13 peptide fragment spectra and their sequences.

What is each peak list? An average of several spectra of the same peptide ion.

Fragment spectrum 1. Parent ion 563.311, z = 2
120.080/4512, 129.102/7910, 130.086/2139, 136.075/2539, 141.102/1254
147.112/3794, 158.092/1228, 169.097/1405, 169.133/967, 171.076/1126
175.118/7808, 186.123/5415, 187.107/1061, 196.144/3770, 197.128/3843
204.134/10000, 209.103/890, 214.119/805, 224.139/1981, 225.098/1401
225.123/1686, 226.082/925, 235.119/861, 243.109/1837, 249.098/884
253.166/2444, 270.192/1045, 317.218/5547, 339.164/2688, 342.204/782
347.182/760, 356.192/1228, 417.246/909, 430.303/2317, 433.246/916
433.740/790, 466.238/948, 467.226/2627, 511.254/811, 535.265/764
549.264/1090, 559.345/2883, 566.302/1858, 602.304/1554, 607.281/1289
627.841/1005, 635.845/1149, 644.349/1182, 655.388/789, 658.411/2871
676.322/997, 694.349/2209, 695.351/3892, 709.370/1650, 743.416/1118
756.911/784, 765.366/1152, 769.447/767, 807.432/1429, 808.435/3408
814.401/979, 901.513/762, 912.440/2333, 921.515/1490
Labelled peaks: y1-H2O (129.102) | y1-NH3 (130.086) | y1 (147.112) | y2-H2O (186.123) | y2-NH3 (187.107) | a2 (197.128) | y2 (204.134) | b2 (225.123) | y3 (317.218) | int. VEI (342.204) | y4 (430.303) | b5-H2O (549.264) | y5 (559.345) | y6 (658.411) | y7-NH3 (769.447)
Best candidate: Q[Gln->pyro-Glu]LN[Deamidated]QVEILGK [99%]

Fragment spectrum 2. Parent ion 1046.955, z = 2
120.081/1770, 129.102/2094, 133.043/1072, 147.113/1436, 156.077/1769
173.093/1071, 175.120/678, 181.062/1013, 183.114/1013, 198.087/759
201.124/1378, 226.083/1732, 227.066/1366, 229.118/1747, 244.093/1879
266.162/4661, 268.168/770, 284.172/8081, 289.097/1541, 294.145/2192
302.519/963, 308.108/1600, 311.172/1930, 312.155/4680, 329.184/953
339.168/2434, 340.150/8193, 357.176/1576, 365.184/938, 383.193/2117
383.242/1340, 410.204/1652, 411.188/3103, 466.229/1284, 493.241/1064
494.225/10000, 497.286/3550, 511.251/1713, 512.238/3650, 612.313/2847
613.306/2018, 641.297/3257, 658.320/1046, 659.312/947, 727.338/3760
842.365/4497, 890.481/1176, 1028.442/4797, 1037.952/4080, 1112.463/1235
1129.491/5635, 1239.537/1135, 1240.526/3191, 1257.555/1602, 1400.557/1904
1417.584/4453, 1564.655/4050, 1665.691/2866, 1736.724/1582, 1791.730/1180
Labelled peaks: Imm-F (120.081) | y1-H2O (129.102) | Imm-C(cam) (133.043) | y1 (147.113) | int. AT (173.093) | int. N[Deamidated]L-CO (201.124) | b2-H2O (226.083) | b2-NH3 (227.066) | int. N[Deamidated]L (229.118) | b2 (244.093) | y2-H2O (266.162) | y2 (284.172) | int. C[Carbamidomethyl]Q (289.097) | int. FC[Carbamidomethyl] (308.108) | a3 (329.184) | b3-H2O (339.168) | b3-NH3 (340.150) | b3 (357.176) | y3 (383.242) | b4-H2O (410.204) | b4-NH3 (411.188) | y4 (497.286) | b5-H2O (511.251) | b5-NH3 (512.238) | y5 (612.313) | y5 iso1 (613.306) | b6-H2O (658.320) | b6-NH3 (659.312) | y6 (727.338) | y7 (842.365) | y8 (1028.442) | p-H2O²⁺ (1037.952) | y9-NH3 (1112.463) | y9 (1129.491) | y10-H2O (1239.537) | y10-NH3 (1240.526) | y10 (1257.555) | y11-NH3 (1400.557) | y11 (1417.584) | y12 (1564.655) | y13 (1665.691) | y14 (1736.724) | b15-H2O (1791.730)
Best candidate: QN[Deamidated]LATFC[Carbamidomethyl]QTWDDDNVHK [99%]

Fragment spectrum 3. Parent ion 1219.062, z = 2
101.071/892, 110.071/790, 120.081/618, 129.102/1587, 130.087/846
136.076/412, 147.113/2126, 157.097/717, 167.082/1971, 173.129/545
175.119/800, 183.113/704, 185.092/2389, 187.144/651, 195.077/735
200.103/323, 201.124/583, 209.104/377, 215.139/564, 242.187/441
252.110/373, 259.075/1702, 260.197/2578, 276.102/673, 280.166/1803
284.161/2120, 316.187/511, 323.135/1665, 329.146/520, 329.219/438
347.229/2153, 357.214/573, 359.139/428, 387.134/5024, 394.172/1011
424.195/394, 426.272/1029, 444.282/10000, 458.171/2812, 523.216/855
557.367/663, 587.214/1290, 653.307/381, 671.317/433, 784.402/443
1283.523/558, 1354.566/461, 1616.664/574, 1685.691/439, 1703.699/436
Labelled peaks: Imm-Q (101.071) | Imm-H (110.071) | Imm-F (120.081) | y1-H2O (129.102) | y1-NH3 (130.087) | y1 (147.113) | int. PS-CO (157.097) | int. PS-H2O (167.082) | int. SL-CO (173.129) | int. SL-H2O (183.113) | int. PS (185.092) | b2-CH4SO (195.077) | int. QA (200.103) | int. SL (201.124) | int. HA (209.104) | y2-H2O (242.187) | int. NH (252.110) | b2 (259.075) | y2 (260.197) | int. M[Oxidation]Q (276.102) | b3-CH4SO (323.135) | int. QAE (329.146) | y3-H2O (329.219) | y3 (347.229) | a3 (359.139) | b3 (387.134) | b4-CH4SO (394.172) | int. TNHA (424.195) | y4-H2O (426.272) | y4 (444.282) | b4 (458.171) | b5-CH4SO (523.216) | y5 (557.367) | b5 (587.214) | b11-CH4SO (1283.523) | b12-CH4SO (1354.566) | b14-CH4SO (1616.664) | b15-CH4SO (1703.699)
Best candidate: Q[Gln->pyro-Glu]M[Oxidation]QAEC[Carbamidomethyl]TFTNHAFDSLIPSLK [90%]

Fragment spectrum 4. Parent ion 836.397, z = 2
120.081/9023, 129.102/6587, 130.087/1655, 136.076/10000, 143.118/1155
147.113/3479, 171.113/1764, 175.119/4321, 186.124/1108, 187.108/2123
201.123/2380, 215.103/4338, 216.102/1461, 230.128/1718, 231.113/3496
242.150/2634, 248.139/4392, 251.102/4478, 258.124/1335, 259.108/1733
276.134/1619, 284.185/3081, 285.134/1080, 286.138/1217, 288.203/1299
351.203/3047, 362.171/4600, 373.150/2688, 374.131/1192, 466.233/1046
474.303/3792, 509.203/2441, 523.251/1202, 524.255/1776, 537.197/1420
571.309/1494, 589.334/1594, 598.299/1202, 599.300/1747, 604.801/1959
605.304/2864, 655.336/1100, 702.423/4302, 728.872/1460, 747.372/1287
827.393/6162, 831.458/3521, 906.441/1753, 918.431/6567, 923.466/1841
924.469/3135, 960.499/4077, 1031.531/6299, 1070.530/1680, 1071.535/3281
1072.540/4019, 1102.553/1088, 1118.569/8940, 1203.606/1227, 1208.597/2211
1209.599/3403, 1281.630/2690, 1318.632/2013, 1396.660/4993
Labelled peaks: Imm-F (120.081) | Imm-Y (136.076) | y1 (175.119) | int. SV (187.108) | a2 (248.139) | int. YS (251.102) | b2-H2O (258.124) | b2-NH3 (259.108) | b2 (276.134) | y2 (288.203) | b3-H2O (373.150) | b3-NH3 (374.131) | y4 (474.303) | b4-NH3 (537.197) | y5 (589.334) | p-H2O²⁺ (827.393) | y7 (831.458) | y8 (960.499) | y9 (1031.531) | y10 (1118.569) | y11 (1281.630) | y12 (1396.660)
Best candidate: QFN[Deamidated]YSAEELDSVIR [99%]

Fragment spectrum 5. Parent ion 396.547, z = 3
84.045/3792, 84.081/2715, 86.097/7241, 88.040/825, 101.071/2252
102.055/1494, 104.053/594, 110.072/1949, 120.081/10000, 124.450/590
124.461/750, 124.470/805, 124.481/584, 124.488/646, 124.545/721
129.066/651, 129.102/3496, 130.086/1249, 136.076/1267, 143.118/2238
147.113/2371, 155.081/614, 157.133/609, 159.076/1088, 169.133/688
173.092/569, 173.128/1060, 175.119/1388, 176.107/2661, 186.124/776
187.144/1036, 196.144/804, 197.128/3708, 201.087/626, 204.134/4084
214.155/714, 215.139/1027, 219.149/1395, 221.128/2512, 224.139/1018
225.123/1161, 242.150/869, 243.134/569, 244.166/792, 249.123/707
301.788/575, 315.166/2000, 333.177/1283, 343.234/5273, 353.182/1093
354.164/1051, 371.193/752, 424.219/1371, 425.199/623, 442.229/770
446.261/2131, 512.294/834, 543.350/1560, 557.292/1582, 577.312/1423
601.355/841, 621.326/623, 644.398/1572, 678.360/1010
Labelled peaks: Imm-E-H2O (84.045) | Imm-K-NH3 (84.081) | Imm-L/I (86.097) | a1 (101.071) | Imm-E (102.055) | y1-H2O (129.102) | y1-NH3 (130.086) | y1 (147.113) | y2-H2O (186.124) | y2 (204.134) | a2 (214.155) | b2-H2O (224.139) | b2-NH3 (225.123) | b2 (242.150) | y3-H2O (315.166) | y3 (333.177) | b3-H2O (353.182) | b3-NH3 (354.164) | b3 (371.193) | b4-H2O (424.219) | b4-NH3 (425.199) | b4 (442.229) | y4 (446.261) | y5-NH3 (557.292)
Best candidate: QLEAATQLEGK [99%]

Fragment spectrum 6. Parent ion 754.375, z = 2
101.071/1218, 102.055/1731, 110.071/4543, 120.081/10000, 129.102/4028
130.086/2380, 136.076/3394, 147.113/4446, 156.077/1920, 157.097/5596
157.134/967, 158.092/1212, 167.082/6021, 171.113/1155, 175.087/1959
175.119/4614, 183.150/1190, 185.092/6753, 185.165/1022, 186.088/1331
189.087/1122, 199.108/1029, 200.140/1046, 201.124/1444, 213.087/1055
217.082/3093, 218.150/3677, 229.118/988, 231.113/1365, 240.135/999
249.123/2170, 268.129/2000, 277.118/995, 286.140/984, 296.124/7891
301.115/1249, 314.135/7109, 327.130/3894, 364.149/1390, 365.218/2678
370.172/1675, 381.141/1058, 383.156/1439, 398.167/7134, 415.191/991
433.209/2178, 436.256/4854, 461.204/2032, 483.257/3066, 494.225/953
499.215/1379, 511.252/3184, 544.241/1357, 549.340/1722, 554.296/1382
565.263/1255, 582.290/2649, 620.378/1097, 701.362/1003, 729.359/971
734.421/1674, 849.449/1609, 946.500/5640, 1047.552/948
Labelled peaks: Imm-E (102.055) | Imm-F (120.081) | y1-H2O (129.102) | y1-NH3 (130.086) | y1 (147.113) | a2 (157.097) | int. NA-CO (158.092) | b2-H2O (167.082) | int. TP-CO (171.113) | b2 (185.092) | int. NA (186.088) | int. SE-CO (189.087) | int. TP (199.108) | y2-H2O (200.140) | y2-NH3 (201.124) | int. PN[Deamidated] (213.087) | int. SE (217.082) | y2 (218.150) | int. FT-H2O (231.113) | int. FT (249.123) | int. EF (277.118) | a3 (286.140) | b3-H2O (296.124) | int. N[Deamidated]NA (301.115) | b3 (314.135) | int. PN[Deamidated]N (327.130) | int. SEF (364.149) | y3 (365.218) | int. PN[Deamidated]NA (398.167) | a4 (433.209) | y4 (436.256) | b4 (461.204) | int. PN[Deamidated]NAI (511.252) | b5-H2O (544.241) | y5 (549.340) | int. PN[Deamidated]NAIA (582.290) | y6 (620.378) | y7 (734.421) | y8 (849.449) | y9 (946.500) | y10 (1047.552)
Best candidate: PSEFTPN[Deamidated]NAIAFAK [90%]; or PSEFTPNN[Deamidated]AIAFAK [5%]
Positional isomers that this scan does not fully resolve.

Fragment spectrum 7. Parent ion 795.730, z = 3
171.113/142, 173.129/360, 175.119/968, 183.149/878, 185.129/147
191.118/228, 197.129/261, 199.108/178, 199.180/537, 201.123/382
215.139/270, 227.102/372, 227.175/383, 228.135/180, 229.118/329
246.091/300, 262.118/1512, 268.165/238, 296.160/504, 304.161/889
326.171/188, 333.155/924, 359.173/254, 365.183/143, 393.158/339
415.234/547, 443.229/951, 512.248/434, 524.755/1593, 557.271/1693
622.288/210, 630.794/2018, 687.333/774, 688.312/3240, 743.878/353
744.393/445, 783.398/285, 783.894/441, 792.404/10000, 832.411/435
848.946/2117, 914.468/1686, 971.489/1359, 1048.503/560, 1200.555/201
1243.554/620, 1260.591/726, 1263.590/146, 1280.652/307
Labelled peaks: y1 (175.119) | int. LA (185.129) | a2 (197.129) | int. LL-CO (199.180) | int. LL (227.175) | a3 (268.165) | b3 (296.160) | y2 (304.161) | int. LPD (326.171) | a4 (415.234) | b4 (443.229) | y9²⁺ (524.755) | y11²⁺ (630.794) | y12²⁺ (687.333) | y13²⁺ (743.878) | y13²⁺ iso1 (744.393) | y14-H2O²⁺ (783.398) | y14-NH3²⁺ (783.894) | y14²⁺ (792.404) | y15²⁺ (848.946) | y16²⁺ (914.468) | y9 (1048.503) | y11-NH3 (1243.554) | y11 (1260.591)
Best candidate: Q[Gln->pyro-Glu]LAFN[Deamidated]MLPLLPDSEGSVREER [99%]

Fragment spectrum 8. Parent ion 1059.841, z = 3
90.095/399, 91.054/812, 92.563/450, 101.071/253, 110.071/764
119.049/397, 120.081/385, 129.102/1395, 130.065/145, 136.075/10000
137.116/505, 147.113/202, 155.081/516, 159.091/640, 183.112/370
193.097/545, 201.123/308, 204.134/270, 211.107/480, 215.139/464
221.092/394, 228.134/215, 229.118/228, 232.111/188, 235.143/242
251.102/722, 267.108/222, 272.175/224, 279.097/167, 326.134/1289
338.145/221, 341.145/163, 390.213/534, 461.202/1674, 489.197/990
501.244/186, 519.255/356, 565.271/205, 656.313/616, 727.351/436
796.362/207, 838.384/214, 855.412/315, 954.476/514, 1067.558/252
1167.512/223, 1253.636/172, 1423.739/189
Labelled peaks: Imm-Q (101.071) | Imm-H (110.071) | y1-H2O (129.102) | Imm-Y (136.075) | y1 (147.113) | int. PG (155.081) | Imm-W (159.091) | a2 (183.112) | b2-H2O (193.097) | y2 (204.134) | b2 (211.107) | int. VQ (228.134) | int. CK (232.111) | int. DY-CO (251.102) | int. HE (267.108) | int. DY (279.097) | b3 (326.134) | int. AHE (338.145) | int. PDQ (341.145) | y3 (390.213) | a4 (461.202) | b4 (489.197) | y4-H2O (501.244) | y4 (519.255) | y5 (656.313) | y6 (727.351) | y7-NH3 (838.384) | y7 (855.412) | y8 (954.476) | y9 (1067.558) | y10 (1253.636) | y12 (1423.739)
Best candidate: Q[Gln->pyro-Glu]VDYVPGTPCKPDQQN[Deamidated]GIWIVQAHEWGK [99%]

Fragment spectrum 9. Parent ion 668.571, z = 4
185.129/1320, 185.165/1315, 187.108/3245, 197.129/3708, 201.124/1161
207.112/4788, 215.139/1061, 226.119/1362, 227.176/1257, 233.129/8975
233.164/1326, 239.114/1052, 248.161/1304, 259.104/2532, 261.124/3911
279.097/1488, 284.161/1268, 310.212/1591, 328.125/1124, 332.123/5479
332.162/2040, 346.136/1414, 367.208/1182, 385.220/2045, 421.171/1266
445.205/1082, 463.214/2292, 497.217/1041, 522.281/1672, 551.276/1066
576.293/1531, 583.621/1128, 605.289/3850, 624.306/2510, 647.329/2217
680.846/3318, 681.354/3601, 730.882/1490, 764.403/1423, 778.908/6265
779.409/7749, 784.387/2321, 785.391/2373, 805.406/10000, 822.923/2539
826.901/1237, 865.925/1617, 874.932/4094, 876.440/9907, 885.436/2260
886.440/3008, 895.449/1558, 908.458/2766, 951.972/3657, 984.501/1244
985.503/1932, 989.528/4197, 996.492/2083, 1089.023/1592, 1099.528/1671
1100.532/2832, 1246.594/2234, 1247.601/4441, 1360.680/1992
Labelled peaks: a2 (233.129) | y2 (248.161) | b2 (261.124) | b3 (332.162) | y3-H2O (367.208) | y3 (385.220) | int. AYDA (421.171) | int. YDAL (463.214) | int. PHFD (497.217) | y4 (522.281) | y13³⁺ (551.276) | y14³⁺ (583.621) | y6 (764.403) | y14-H2O²⁺ (865.925) | y14²⁺ (874.932) | y7 (895.449) | y8 (996.492) | y18²⁺ (1089.023)
Best candidate: PYAYDALEPHFDKQTMEIHHTK [98%]

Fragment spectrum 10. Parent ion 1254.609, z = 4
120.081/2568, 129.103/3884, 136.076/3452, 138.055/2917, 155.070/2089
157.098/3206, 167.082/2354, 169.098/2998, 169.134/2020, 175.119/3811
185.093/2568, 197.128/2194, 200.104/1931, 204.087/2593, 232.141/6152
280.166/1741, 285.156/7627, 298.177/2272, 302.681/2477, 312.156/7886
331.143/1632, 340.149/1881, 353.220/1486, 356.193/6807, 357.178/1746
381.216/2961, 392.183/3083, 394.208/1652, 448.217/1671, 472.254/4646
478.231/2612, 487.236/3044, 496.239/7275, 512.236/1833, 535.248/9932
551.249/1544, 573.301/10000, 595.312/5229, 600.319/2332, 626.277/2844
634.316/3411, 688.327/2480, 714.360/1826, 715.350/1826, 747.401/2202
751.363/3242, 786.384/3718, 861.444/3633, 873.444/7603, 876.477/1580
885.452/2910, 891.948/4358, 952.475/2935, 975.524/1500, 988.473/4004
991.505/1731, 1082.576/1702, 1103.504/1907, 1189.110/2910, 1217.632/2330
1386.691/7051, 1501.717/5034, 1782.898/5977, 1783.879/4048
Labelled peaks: Imm-F (120.081) | Imm-Y (136.076) | y1 (175.119) | y2 (232.141) | int. PSL-H2O (280.166) | int. GVQ (285.156) | int. PSL (298.177) | a3 (312.156) | b3 (340.149) | y4 (448.217) | b5 (512.236) | y5 (535.248) | b6-H2O (551.249) | y12-H2O²⁺ (600.319) | b7 (626.277) | y6 (634.316) | y7 (747.401) | y8 (861.444) | b10 (952.475)
Best candidate: Q[Gln->pyro-Glu]DLATGGVQVLSSTFLDETPSLAPNGTM[Oxidation]VIYSSSQGM[Oxidation]GSVLNLVSTDGR [90%]

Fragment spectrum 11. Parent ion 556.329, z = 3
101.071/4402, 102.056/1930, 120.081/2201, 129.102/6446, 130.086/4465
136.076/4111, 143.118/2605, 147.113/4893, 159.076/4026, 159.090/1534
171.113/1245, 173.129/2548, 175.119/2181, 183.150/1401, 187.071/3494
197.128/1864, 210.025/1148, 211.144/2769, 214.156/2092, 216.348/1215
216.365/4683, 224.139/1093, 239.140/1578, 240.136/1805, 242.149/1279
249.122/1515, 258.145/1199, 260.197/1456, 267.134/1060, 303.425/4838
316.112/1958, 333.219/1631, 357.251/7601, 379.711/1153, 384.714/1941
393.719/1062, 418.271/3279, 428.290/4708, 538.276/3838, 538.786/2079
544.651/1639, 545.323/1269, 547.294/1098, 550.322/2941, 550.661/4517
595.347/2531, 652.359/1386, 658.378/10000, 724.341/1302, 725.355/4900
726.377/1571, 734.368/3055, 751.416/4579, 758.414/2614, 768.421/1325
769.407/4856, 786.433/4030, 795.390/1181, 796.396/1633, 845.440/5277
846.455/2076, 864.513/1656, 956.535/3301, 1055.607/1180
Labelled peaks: a1 (101.071) | Imm-E (102.056) | y1-H2O (129.102) | y1-NH3 (130.086) | int. GL-CO (143.118) | y1 (147.113) | int. GL (171.113) | int. PL-CO (183.150) | int. PL (211.144) | a2 (214.156) | b2-H2O (224.139) | int. EK-H2O (240.136) | b2 (242.149) | int. EK (258.145) | y2 (260.197) | y3 (357.251) | y7-H2O²⁺ (384.714) | y7²⁺ (393.719) | y4 (428.290) | p-H2O³⁺ (550.322) | p-NH3³⁺ (550.661) | b5-NH3 (595.347) | y6 (658.378) | y7-H2O (768.421) | y7-NH3 (769.407) | y7 (786.433) | b8-NH3 (864.513) | y9 (956.535) | y10 (1055.607)
Best candidate: QLEKIVGLQTEAPLK [99%]

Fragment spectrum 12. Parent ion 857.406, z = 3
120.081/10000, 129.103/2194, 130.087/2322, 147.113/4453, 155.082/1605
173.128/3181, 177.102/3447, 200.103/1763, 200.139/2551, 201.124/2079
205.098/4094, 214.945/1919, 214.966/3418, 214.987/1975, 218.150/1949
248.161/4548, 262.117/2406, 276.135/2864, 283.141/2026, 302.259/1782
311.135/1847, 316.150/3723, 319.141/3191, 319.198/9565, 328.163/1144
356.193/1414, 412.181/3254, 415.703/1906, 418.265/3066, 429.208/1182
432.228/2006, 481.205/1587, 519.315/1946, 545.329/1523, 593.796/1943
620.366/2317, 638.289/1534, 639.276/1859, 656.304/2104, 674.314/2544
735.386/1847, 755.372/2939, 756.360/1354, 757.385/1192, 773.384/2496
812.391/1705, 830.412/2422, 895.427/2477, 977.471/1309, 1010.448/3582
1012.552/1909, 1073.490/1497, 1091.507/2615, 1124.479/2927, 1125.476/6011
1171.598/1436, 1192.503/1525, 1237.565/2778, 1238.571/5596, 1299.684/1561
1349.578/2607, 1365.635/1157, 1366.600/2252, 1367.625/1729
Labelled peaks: Imm-F (120.081) | y1-H2O (129.103) | y1-NH3 (130.087) | y1 (147.113) | int. GF-CO (177.102) | b2 (200.103) | y4-NH3²⁺ (201.124) | int. GF (205.098) | y2 (248.161) | int. FN (262.117) | b4-NH3 (311.135) | int. GFN (319.141) | y3 (319.198) | b4 (328.163) | int. NIQ (356.193) | b5-NH3 (412.181) | y4 (418.265) | b5 (429.208) | int. GFNI (432.228) | y5 (519.315) | y6 (620.366) | b8-H2O (656.304) | b8 (674.314) | y7 (735.386) | b9-H2O (755.372) | b9-NH3 (756.360) | b9 (773.384) | b10-H2O (812.391) | b10 (830.412) | y8 (895.427) | b11 (977.471) | y9 (1010.448) | b12-H2O (1073.490) | b12 (1091.507) | y10 (1125.476) | y11 (1238.571) | y12-NH3 (1349.578) | y12 (1366.600) | y12 iso1 (1367.625)
Best candidate: QAGATSSAVGFNIQLN[Deamidated]DC[Carbamidomethyl]DTTVATK [99%]

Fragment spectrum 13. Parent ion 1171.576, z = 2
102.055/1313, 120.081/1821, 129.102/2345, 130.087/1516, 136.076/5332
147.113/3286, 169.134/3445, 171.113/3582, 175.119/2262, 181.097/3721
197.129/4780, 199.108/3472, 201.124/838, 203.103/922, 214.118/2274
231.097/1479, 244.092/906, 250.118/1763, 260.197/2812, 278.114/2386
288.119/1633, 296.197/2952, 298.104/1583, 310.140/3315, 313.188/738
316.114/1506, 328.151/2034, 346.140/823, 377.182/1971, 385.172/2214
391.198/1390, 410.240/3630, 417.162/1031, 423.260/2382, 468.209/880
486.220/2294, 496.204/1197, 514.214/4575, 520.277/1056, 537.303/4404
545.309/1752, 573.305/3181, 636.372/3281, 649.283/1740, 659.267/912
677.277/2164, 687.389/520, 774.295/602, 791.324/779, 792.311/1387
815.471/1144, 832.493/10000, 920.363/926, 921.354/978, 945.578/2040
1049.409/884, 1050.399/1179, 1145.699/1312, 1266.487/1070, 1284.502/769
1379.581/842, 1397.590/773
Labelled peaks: Imm-E (102.055) | Imm-F (120.081) | y1-H2O (129.102) | y1-NH3 (130.087) | Imm-Y (136.076) | y1 (147.113) | int. PV-CO (169.134) | a2 (171.113) | b2-H2O (181.097) | int. PV (197.129) | b2 (199.108) | int. SL (201.124) | int. TE-CO (203.103) | int. VN (214.118) | int. TE (231.097) | int. NY-CO (250.118) | y2 (260.197) | int. NY (278.114) | int. TEG (288.119) | int. PVV (296.197) | int. EGE-H2O (298.104) | b3-H2O (310.140) | int. VVN (313.188) | int. EGE (316.114) | b3 (328.151) | int. VNY (377.182) | b4 (385.172) | int. NYL (391.198) | int. PVVN (410.240) | int. TEGE (417.162) | y3 (423.260) | a5 (486.220) | b5-H2O (496.204) | b5 (514.214) | y4-NH3 (520.277) | y4 (537.303) | int. PVVNY (573.305) | y5 (636.372) | a6 (649.283) | b6-H2O (659.267) | b6 (677.277) | b7-H2O (774.295) | b7 (792.311) | y7-NH3 (815.471) | y7 (832.493) | b8 (921.354) | y8 (945.578) | b9 (1050.399) | y10 (1145.699) | b11-H2O (1266.487) | b11 (1284.502)
Best candidate: PTEGEYN[Deamidated]EEFSLLPVVNYLK [99%]

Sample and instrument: Taxon: Escherichia coli. Method used for fragmentation: HCD.